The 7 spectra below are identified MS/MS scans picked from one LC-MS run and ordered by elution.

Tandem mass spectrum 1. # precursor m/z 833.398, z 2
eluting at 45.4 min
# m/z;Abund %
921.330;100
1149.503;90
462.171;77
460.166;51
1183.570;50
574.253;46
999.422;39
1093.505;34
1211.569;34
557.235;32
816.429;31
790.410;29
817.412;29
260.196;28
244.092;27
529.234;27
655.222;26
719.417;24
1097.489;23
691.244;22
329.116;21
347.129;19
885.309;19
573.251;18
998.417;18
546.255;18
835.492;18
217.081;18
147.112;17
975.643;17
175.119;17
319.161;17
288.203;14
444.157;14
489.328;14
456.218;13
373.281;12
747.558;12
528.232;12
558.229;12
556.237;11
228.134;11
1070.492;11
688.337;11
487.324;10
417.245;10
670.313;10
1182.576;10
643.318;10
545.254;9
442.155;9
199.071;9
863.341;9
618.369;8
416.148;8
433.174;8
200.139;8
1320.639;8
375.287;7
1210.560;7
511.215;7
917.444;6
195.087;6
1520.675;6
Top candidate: YREQYEEVLHGDK
Match confidence: 0.90
Backbone bonds with an ion: 6 of 12; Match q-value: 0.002
Peak assignments: 1097.49 b8+; 998.42 b7+; 147.11 y1+; 319.16 y3+; 456.22 y4+; 1182.58 a9+; 545.25 y9++; 1210.56 b9+

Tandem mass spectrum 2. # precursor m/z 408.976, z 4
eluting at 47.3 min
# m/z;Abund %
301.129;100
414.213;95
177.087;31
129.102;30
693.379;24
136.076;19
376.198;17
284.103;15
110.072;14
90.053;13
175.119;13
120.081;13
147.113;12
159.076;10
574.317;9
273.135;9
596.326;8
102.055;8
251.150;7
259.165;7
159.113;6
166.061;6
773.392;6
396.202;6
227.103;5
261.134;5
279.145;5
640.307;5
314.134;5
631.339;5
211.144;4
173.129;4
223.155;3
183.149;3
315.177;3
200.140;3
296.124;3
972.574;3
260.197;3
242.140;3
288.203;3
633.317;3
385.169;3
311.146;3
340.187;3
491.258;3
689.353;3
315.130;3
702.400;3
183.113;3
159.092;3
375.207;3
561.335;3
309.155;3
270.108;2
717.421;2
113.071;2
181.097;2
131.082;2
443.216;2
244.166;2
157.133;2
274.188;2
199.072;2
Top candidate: RDAPRPPPITEEVR
Match confidence: 0.90
Backbone bonds with an ion: 5 of 13; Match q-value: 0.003
Peak assignments: 693.38 b6+; 175.12 y1+; 596.33 b5+; 102.06 Imm-E; 315.18 a3+; 633.32 y5+; 274.19 y2+

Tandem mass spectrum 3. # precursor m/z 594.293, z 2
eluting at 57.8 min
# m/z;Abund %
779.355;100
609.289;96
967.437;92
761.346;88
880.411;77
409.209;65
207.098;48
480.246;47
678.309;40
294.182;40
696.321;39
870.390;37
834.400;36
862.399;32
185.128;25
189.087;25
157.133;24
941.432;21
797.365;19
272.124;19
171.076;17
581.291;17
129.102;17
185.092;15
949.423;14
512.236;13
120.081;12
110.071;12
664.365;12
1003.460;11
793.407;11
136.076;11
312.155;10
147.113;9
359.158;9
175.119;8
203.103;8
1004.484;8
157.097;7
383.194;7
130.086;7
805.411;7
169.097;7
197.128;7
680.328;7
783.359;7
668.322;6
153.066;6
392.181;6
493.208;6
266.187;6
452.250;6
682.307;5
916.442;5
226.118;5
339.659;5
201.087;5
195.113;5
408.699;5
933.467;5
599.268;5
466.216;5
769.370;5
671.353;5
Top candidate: IAPPVDAESTTS
Match confidence: 0.90
Backbone bonds with an ion: 4 of 11; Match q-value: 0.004
Peak assignments: 207.10 y2+; 185.13 b2+; 189.09 y2-H2O+; 157.13 a2+; 664.37 b7+; 1003.46 y10+; 793.41 b8+

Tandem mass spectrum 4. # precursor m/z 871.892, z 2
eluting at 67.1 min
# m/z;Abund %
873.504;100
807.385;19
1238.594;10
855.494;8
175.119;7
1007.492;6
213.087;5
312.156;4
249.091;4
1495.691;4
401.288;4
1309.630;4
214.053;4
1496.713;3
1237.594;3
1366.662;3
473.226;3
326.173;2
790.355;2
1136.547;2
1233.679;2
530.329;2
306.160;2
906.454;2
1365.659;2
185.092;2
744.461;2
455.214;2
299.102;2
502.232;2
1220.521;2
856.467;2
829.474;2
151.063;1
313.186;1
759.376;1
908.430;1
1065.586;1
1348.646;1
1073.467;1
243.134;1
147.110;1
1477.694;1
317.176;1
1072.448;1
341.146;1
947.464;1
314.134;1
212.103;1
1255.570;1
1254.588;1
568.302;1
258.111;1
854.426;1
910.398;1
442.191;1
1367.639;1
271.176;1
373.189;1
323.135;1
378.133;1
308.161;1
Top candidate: TM[+15.9949]EGATETVPFQEMR
Match confidence: 0.99
Backbone bonds with an ion: 9 of 14; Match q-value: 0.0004
Peak assignments: 807.39 y6+; 175.12 y1+; 1007.49 y8+; 249.09 b2+; 1237.59 y10+; 1366.66 y12+ 13C; 790.36 y6-NH3+; 1136.55 y9+; 306.16 y2+; 906.45 y7+; 1365.66 y12+; 185.09 b2-CH4SO+; 502.23 int. PFQE; 314.13 b3-CH4SO+; 258.11 int. EGA; 373.19 int. PFQ; 378.13 b3+

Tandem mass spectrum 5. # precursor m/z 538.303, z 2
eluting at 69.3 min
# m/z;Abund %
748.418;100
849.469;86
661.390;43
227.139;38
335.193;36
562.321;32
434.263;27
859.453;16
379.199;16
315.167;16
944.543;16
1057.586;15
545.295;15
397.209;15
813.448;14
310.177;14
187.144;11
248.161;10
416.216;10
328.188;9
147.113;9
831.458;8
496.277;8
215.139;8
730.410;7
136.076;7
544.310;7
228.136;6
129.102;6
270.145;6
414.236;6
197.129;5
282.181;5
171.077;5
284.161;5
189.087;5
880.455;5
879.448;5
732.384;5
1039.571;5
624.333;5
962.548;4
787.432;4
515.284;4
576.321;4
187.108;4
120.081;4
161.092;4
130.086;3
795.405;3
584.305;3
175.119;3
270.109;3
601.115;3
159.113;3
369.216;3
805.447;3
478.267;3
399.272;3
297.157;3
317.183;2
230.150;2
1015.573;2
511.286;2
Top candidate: [+42.0106]-ALTSVQVSTK
Match confidence: 0.99
Backbone bonds with an ion: 9 of 9; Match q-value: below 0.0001
Peak assignments: 748.42 y7+; 849.47 y8+; 661.39 y6+; 227.14 b2+; 335.19 y3+; 562.32 y5+; 434.26 y4+; 315.17 int. SVQ; 944.54 y9-H2O+; 545.30 y5-NH3+; 397.21 b4-H2O+; 310.18 b3-H2O+; 187.14 int. LT-CO; 248.16 y2+; 416.22 int. TSVQ; 328.19 b3+; 147.11 y1+; 831.46 y8-H2O+; 496.28 b5-H2O+; 215.14 int. LT; 730.41 y7-H2O+; 544.31 y5-H2O+; 228.14 int. VQ; 129.10 y1-H2O+; 414.24 int. SVQV; 197.13 int. LT-H2O; 171.08 int. TS-H2O; 189.09 int. TS; 624.33 b6-H2O+; 962.55 y9+; 187.11 int. SV; 161.09 int. TS-CO; 130.09 y1-NH3+; 159.11 int. SV-CO; 297.16 int. SVQ-H2O; 317.18 y3-H2O+; 230.15 y2-H2O+

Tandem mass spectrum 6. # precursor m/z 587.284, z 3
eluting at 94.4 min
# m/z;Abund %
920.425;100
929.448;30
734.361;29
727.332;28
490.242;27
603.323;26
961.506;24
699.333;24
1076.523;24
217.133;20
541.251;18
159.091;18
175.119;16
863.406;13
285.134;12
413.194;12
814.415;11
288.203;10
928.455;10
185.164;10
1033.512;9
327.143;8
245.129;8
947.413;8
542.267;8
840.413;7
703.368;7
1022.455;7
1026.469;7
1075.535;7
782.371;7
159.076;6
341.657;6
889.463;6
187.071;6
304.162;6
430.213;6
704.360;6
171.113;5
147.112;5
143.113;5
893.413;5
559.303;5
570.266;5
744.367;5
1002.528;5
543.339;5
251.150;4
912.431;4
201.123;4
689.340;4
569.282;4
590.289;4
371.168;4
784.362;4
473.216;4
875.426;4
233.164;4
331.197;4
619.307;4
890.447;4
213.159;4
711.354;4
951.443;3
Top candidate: FHQQWIGEMLWER
Match confidence: 0.99
Backbone bonds with an ion: 11 of 12; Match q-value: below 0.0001
Peak assignments: 920.43 y7+; 734.36 y5+; 727.33 b5+; 490.24 y3+; 603.32 y4+; 699.33 a5+; 541.25 b4+; 159.09 Imm-W; 175.12 y1+; 863.41 y6+; 285.13 b2+; 413.19 b3+; 1033.51 y8+; 245.13 int. ML; 840.41 b6+; 1026.47 b8+; 159.08 int. GE-CO; 187.07 int. GE; 304.16 y2+; 171.11 int. IG; 784.36 b12-H2O++; 473.22 y3-NH3+

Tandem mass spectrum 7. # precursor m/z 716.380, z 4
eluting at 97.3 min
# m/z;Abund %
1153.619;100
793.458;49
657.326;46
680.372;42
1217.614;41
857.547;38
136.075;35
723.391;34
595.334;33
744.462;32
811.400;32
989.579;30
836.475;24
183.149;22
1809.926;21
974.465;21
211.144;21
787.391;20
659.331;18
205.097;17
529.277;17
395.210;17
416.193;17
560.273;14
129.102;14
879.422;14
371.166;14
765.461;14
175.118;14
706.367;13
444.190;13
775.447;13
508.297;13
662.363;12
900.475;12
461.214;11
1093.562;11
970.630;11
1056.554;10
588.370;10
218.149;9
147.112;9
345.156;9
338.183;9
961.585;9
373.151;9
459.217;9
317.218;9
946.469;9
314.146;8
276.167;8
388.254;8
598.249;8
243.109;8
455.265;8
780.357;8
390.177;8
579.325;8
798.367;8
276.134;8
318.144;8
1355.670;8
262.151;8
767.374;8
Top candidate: LTAISHGLPVPPLFSDPGYLQSLHM[+15.9949]R
Match confidence: 0.90
Backbone bonds with an ion: 9 of 25; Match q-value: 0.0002
Peak assignments: 1153.62 y10-CH4SO+; 793.46 b8+; 657.33 int. PPLFSD; 680.37 b7+; 1217.61 y10+; 136.08 Imm-Y; 723.39 y6-CH4SO+; 595.33 y5-CH4SO+; 989.58 b10+; 836.48 y7-CH4SO+; 1809.93 y16-CH4SO+; 787.39 y6+; 659.33 y5+; 560.27 int. PLFSD; 765.46 a8+; 175.12 y1+; 775.45 b8-H2O+; 508.30 y4-CH4SO+; 662.36 b7-H2O+; 900.48 y7+; 1056.55 y9-CH4SO+; 338.18 int. ISH; 961.59 a10+; 459.22 y3+; 455.27 int. PPLF; 318.14 int. PGY; 1355.67 y12-CH4SO+
Likely also present: FGANAILGVSLAVAK [z=2] - 147.11 y1+; 205.10 b2+; 218.15 y2+; 276.13 b3+; 317.22 y3+; 388.25 y4+; 390.18 b4+; 461.21 b5+; 588.37 y6+; 744.46 y8+; 857.55 y9+; 970.63 y10+

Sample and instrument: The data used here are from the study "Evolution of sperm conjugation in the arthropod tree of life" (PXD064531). Sample conditions: organism: Cuerna striata; material: spermatostyles (pooled from several males); extract: SDS-PAGE gel slice, in-gel tryptic digest; fraction: gel slice 3. Cleaved with trypsin. Instrument for these spectra: Orbitrap Fusion Lumos.